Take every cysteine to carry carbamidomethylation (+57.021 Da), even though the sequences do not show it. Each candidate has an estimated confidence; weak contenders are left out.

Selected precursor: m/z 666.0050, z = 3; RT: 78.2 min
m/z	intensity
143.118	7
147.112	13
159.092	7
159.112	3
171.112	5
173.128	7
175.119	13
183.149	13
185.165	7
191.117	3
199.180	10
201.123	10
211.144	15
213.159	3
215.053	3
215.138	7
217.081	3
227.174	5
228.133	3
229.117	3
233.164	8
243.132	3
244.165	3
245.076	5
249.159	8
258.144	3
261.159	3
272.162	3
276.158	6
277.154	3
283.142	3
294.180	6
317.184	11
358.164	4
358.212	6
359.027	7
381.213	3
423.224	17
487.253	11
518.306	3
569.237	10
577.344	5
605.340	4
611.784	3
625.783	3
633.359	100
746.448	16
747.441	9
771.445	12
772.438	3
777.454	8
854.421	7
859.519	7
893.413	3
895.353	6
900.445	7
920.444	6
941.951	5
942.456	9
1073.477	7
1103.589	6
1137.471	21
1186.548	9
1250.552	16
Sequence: IPKDM(ox)YEDELIPLFEK
Probability correct: 99%
Modifications: oxidation on M5; Theoretical neutral mass: 1994.9911 Da; Precursor error: +1.0 ppm; Explained intensity: 64%
Peak annotations: 633.359: y(5) | 1137.471: b(9) | 423.224: y(3) | 746.448: y(6) | 1250.552: b(10) | 211.144: b(2) | 147.112: y(1) | 183.149: a(2) | 317.184: y(5)^2 | 487.253: int. PLFE | 199.180: int. LI-CO | 569.237: b(9)^2 | 942.456: y(15)^2+i | 233.164: int. LF-CO | 859.519: y(7) | 1073.477: b(9)-CH4SO | 215.138: int. EL-CO | 358.212: int. PLF | 1103.589: y(9) | 276.158: y(2) | 941.951: y(15)^2 | 227.174: int. LI | 245.076: int. ED | 625.783: b(10)^2 | 893.413: b(7) | 258.144: y(2)-H2O | 217.081: int. ED-CO | 261.159: int. LF | 518.306: y(4)-H2O | 243.132: int. EL

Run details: Species sampled: Nasonia vitripennis. Cleaved with trypsin. Analysis was carried out on Q Exactive HF.